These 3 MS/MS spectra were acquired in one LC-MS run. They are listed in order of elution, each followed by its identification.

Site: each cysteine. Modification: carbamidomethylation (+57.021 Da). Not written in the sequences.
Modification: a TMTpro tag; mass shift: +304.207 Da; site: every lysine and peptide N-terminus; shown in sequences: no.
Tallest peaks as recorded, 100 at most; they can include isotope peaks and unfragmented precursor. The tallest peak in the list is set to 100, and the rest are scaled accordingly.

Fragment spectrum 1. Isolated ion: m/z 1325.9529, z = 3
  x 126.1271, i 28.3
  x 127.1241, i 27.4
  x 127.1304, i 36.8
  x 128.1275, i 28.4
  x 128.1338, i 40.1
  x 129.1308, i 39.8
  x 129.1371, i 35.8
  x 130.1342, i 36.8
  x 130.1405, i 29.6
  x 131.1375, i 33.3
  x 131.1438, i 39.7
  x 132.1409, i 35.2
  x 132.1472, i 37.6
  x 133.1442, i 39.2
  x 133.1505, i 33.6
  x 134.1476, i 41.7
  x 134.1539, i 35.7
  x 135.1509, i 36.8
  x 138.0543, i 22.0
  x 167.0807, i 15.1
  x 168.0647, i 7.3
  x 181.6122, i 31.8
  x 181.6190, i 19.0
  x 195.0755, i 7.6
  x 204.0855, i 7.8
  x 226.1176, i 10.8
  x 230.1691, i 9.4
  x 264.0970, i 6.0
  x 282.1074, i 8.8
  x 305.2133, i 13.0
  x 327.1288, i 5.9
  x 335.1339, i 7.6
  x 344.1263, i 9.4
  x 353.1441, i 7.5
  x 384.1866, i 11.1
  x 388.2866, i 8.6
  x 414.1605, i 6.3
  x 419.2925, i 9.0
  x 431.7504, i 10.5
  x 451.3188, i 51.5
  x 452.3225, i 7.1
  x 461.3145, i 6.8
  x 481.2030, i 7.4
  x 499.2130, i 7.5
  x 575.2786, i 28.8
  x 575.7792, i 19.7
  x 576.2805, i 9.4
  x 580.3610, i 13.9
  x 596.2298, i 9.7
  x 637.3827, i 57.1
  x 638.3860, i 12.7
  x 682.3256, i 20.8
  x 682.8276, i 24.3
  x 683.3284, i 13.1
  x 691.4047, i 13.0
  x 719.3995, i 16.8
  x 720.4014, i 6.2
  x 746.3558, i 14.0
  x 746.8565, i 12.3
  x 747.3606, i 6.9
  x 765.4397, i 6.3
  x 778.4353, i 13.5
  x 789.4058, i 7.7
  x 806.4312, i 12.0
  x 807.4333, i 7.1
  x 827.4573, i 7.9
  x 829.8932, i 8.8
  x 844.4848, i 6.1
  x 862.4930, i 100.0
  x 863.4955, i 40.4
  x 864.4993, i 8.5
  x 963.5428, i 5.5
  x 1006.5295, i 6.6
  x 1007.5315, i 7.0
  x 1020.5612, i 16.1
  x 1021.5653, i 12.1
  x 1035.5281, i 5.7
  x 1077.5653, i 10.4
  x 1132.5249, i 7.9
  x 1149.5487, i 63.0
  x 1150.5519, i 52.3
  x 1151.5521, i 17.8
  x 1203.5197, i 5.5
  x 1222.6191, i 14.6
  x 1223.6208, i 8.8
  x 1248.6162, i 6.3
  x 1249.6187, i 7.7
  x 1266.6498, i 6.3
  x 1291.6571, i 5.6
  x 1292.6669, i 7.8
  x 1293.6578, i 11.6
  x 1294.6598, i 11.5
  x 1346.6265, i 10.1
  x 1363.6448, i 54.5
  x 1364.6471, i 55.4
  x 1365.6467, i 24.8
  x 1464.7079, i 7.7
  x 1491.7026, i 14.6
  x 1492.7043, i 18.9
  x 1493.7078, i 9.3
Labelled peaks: 126.1271 tag reporter, 127.1241 tag reporter, 127.1304 tag reporter, 128.1275 tag reporter, 128.1338 tag reporter, 129.1308 tag reporter, 129.1371 tag reporter, 130.1342 tag reporter, 130.1405 tag reporter, 131.1375 tag reporter, 131.1438 tag reporter, 132.1409 tag reporter, 132.1472 tag reporter, 133.1442 tag reporter, 133.1505 tag reporter, 134.1476 tag reporter, 134.1539 tag reporter, 135.1509 tag reporter, 226.1176 QP internal, 305.2133 cleaved tag, 344.1263 PMD internal, 384.1866 PSAQ internal, 431.7504 y(5)^2, 451.3188 y(1), 452.3225 y(1) isotope, 461.3145 b(1), 499.2130 PSAQD internal, 575.2786 b(7)^2, 575.7792 b(7)^2 isotope, 576.2805 b(7)^2 2nd isotope, 580.3610 y(2), 637.3827 y(3), 638.3860 y(3) isotope, 682.3256 b(9)^2, 682.8276 b(9)^2 isotope, 683.3284 b(9)^2 2nd isotope, 691.4047 a(3), 719.3995 b(3), 720.4014 b(3) isotope, 746.3558 b(10)^2, 746.8565 b(10)^2 isotope, 747.3606 b(10)^2 2nd isotope, 765.4397 y(4), 778.4353 a(4), 789.4058 b(4)-NH3, 806.4312 b(4), 807.4333 b(4) isotope, 844.4848 y(5)-H2O, 862.4930 y(5), 863.4955 y(5) isotope, 864.4993 y(5) 2nd isotope, 963.5428 y(6), 1020.5612 y(7), 1021.5653 y(7) isotope, 1132.5249 b(7)-NH3, 1149.5487 b(7), 1150.5519 b(7) isotope, 1151.5521 b(7) 2nd isotope, 1222.6191 y(9), 1223.6208 y(9) isotope, 1248.6162 b(8), 1249.6187 b(8) isotope, 1293.6578 y(10), 1294.6598 y(10) isotope, 1346.6265 b(9)-NH3, 1363.6448 b(9), 1364.6471 b(9) isotope, 1365.6467 b(9) 2nd isotope, 1491.7026 b(10), 1492.7043 b(10) isotope, 1493.7078 b(10) 2nd isotope
Proposed sequence: REESPMDVDQPS(ph)PSAQDTQSIASDGTPQGEK (95%)
Protein match: E3 ubiquitin-protein ligase HUWE1 (HUWE1, Q7Z6Z7) | Protein's organism: Homo sapiens | Observed mass: 3974.837 Da

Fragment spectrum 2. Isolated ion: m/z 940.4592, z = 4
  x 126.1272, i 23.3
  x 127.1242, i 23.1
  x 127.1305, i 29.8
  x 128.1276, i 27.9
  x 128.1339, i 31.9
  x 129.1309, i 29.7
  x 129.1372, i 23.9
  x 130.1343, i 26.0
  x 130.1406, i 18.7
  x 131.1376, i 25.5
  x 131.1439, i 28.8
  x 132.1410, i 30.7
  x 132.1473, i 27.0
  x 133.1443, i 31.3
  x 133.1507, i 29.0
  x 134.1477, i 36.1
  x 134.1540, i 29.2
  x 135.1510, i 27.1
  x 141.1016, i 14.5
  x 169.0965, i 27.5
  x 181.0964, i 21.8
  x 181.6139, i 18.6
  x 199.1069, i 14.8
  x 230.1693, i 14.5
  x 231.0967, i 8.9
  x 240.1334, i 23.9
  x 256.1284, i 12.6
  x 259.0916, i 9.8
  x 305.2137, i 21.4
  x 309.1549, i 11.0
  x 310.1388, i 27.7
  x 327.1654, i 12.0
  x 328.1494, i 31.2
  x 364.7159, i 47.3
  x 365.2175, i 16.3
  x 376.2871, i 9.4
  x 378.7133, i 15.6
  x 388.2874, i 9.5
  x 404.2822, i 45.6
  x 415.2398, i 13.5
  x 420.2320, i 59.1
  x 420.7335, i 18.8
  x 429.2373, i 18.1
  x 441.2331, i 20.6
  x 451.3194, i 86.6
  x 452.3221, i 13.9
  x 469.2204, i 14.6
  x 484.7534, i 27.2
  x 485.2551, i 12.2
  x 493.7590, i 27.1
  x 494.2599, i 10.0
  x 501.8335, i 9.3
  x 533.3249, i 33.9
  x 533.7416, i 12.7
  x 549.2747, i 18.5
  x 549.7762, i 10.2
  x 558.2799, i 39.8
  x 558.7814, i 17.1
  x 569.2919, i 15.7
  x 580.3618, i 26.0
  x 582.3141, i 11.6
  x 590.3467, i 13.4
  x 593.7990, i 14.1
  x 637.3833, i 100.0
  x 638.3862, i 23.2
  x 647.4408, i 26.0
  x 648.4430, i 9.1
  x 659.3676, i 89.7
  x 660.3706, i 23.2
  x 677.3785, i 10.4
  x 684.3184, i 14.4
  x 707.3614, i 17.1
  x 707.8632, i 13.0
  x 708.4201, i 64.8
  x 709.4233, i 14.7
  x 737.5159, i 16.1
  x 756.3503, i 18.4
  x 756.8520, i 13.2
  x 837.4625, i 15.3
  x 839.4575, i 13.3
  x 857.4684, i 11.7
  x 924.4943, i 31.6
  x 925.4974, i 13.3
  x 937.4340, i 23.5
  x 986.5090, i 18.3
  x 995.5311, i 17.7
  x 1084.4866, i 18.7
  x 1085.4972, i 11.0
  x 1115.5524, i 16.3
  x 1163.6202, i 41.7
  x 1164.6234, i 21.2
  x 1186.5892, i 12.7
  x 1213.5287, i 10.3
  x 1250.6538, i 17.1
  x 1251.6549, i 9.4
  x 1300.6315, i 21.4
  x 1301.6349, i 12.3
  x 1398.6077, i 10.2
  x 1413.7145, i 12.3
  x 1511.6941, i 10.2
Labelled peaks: 126.1272 tag reporter, 127.1242 tag reporter, 127.1305 tag reporter, 128.1276 tag reporter, 128.1339 tag reporter, 129.1309 tag reporter, 129.1372 tag reporter, 130.1343 tag reporter, 130.1406 tag reporter, 131.1376 tag reporter, 131.1439 tag reporter, 132.1410 tag reporter, 132.1473 tag reporter, 133.1443 tag reporter, 133.1507 tag reporter, 134.1477 tag reporter, 134.1540 tag reporter, 135.1510 tag reporter, 141.1016 PA-CO internal, 169.0965 PA internal, 181.0964 PT-H2O internal, 199.1069 PT internal, 231.0967 TE internal, 240.1334 PAA internal, 256.1284 SPA internal, 259.0916 EE internal, 305.2137 cleaved tag, 310.1388 PTE-H2O internal, 327.1654 SPAA internal, 328.1494 PTE internal, 376.2871 a(1), 404.2822 b(1), 441.2331 LPTE internal, 451.3194 y(1), 452.3221 y(1) isotope, 533.3249 b(2), 569.2919 PTELQ internal, 580.3618 y(2), 582.3141 y(9)^2, 590.3467 b(3), 637.3833 y(3), 638.3862 y(3) isotope, 659.3676 b(4)-H3PO4, 660.3706 b(4)-H3PO4 isotope, 684.3184 PTELQD internal, 708.4201 y(4), 709.4233 y(4) isotope, 837.4625 y(5), 857.4684 b(6)-H3PO4, 924.4943 y(6), 925.4974 y(6) isotope, 937.4340 b(6)-H2O, 986.5090 b(7)-H3PO4, 995.5311 y(7), 1084.4866 b(7), 1085.4972 b(7) isotope, 1115.5524 b(8)-H3PO4, 1163.6202 y(9), 1164.6234 y(9) isotope, 1186.5892 b(9)-H3PO4, 1213.5287 b(8), 1250.6538 y(10), 1251.6549 y(10) isotope, 1300.6315 b(10)-H3PO4, 1301.6349 b(10)-H3PO4 isotope, 1398.6077 b(10), 1413.7145 b(11)-H3PO4, 1511.6941 b(11)
Proposed sequence: VEGS(ph)PTEEANLPTELQDNSLSPAASEAGEK (98%)
Protein match: Lipopolysaccharide-responsive and beige-like anchor protein (LRBA, P50851) | Protein's organism: Homo sapiens | Observed mass: 3757.808 Da

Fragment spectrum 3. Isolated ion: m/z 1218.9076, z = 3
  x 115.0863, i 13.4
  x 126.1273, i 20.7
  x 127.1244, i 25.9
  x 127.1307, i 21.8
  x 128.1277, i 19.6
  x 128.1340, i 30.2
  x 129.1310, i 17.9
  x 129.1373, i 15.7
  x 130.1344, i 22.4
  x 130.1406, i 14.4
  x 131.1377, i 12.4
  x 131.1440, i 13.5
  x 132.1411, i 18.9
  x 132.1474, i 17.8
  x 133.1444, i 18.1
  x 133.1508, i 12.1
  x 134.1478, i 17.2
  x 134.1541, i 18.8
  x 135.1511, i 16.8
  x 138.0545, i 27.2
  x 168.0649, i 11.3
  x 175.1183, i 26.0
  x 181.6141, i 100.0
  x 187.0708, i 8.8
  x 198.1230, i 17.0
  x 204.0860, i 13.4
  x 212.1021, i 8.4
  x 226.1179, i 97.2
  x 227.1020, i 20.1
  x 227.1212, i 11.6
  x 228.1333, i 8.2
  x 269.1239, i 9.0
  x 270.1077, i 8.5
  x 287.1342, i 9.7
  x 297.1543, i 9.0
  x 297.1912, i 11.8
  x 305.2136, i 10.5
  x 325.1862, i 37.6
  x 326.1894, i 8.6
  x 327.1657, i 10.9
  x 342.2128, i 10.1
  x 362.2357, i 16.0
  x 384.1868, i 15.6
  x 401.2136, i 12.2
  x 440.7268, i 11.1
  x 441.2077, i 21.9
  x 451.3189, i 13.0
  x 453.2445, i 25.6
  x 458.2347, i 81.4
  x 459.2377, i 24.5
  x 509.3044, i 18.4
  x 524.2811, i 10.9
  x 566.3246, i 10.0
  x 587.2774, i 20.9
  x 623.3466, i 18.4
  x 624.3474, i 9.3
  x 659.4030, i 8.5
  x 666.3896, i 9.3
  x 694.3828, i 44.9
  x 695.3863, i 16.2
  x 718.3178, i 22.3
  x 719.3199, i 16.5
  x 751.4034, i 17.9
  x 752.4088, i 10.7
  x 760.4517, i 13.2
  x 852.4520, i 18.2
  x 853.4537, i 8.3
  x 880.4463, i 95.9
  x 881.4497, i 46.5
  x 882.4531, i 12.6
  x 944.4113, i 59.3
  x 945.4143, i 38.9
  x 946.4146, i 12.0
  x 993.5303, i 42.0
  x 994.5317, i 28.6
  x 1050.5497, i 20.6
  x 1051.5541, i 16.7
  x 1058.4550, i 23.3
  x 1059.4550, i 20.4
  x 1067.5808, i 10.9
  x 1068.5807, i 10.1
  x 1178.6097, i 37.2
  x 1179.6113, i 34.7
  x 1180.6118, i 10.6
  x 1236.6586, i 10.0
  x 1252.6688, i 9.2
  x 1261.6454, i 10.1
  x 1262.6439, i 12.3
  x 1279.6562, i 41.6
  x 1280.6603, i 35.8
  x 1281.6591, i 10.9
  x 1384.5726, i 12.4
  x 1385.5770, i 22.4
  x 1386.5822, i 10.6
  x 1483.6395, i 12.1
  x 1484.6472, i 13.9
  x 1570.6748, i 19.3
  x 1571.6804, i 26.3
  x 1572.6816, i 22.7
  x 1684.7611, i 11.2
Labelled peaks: 126.1273 tag reporter, 127.1244 tag reporter, 127.1307 tag reporter, 128.1277 tag reporter, 128.1340 tag reporter, 129.1310 tag reporter, 129.1373 tag reporter, 130.1344 tag reporter, 130.1406 tag reporter, 131.1377 tag reporter, 131.1440 tag reporter, 132.1411 tag reporter, 132.1474 tag reporter, 133.1444 tag reporter, 133.1508 tag reporter, 134.1478 tag reporter, 134.1541 tag reporter, 135.1511 tag reporter, 175.1183 y(1), 187.0708 GE internal, 198.1230 PQ-CO internal, 212.1021 NP internal, 226.1179 PQ internal, 227.1020 PE internal, 227.1212 PQ internal isotope, 228.1333 QV internal, 287.1342 y(2)-NH3, 305.2136 cleaved tag, 325.1862 PQV internal, 326.1894 PQV internal isotope, 327.1657 QTP internal, 362.2357 b(1), 384.1868 y(3)-NH3, 401.2136 y(3), 441.2077 y(4)-NH3, 453.2445 PQVQ internal, 458.2347 y(4), 459.2377 y(4) isotope, 509.3044 b(2), 524.2811 PQVQA internal, 566.3246 b(3), 587.2774 y(5), 623.3466 b(4), 624.3474 b(4) isotope, 666.3896 a(5), 694.3828 b(5), 695.3863 b(5) isotope, 718.3178 y(6), 719.3199 y(6) isotope, 751.4034 b(6), 752.4088 b(6) isotope, 852.4520 a(7), 853.4537 a(7) isotope, 880.4463 b(7), 881.4497 b(7) isotope, 882.4531 b(7) 2nd isotope, 944.4113 y(8), 945.4143 y(8) isotope, 946.4146 y(8) 2nd isotope, 993.5303 b(8), 994.5317 b(8) isotope, 1050.5497 b(9), 1051.5541 b(9) isotope, 1058.4550 y(9), 1059.4550 y(9) isotope, 1178.6097 b(10), 1179.6113 b(10) isotope, 1180.6118 b(10) 2nd isotope, 1261.6454 b(11)-H2O, 1262.6439 b(11)-H2O isotope, 1279.6562 b(11), 1280.6603 b(11) isotope, 1281.6591 b(11) 2nd isotope, 1384.5726 y(12)-H3PO4, 1483.6395 y(13)-H3PO4, 1484.6472 y(13)-H3PO4 isotope, 1570.6748 y(14)-H3PO4, 1571.6804 y(14)-H3PO4 isotope, 1572.6816 y(14)-H3PO4 2nd isotope
Proposed sequence: GFGGAGELGQTPQVQAALSVS(ph)QENPEMEGPER (98%)
Protein match: Golgi membrane protein 1 (GOLM1, Q8NBJ4) | Protein's organism: Homo sapiens | Observed mass: 3653.701 Da

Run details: The sample derives from Homo sapiens. The digestion used trypsin. For these measurements the instrument was Orbitrap Eclipse and fragmentation was done by HCD.